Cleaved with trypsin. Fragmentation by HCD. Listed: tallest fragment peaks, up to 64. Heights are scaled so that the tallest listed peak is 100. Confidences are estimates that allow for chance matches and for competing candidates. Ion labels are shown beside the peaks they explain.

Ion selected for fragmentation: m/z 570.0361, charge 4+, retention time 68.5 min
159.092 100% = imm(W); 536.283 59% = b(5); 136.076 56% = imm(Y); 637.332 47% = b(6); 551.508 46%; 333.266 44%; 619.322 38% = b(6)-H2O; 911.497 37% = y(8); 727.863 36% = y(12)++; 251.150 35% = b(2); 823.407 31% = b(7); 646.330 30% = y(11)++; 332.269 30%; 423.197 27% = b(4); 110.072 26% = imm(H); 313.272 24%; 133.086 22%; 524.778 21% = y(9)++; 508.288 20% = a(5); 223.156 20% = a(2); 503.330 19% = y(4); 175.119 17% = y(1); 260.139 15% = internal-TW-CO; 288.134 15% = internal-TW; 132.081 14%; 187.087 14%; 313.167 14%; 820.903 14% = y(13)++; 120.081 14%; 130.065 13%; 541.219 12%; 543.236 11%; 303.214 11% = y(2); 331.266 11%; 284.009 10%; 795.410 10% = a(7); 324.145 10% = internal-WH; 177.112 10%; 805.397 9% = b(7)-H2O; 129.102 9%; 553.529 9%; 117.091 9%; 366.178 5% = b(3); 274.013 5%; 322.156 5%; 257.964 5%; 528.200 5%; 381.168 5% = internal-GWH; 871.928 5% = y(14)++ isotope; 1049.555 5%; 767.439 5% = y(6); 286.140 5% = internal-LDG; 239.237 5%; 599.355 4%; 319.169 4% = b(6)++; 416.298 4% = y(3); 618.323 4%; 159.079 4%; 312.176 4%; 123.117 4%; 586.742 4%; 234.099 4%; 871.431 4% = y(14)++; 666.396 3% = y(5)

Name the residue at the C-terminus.
R (arginine).

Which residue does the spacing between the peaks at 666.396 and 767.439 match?
The step is 101.043; threonine (T) has residue mass 101.048 and matches it.

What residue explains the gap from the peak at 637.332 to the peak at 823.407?
Gap: 186.075 | Match: tryptophan (W) | Residue mass: 186.079

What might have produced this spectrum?
HLDGITWYGWHGSTYSLKR
ID confidence: very strong, 99%

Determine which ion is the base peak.
The identity of the m/z 159.092 peak is imm(W): the immonium ion of tryptophan.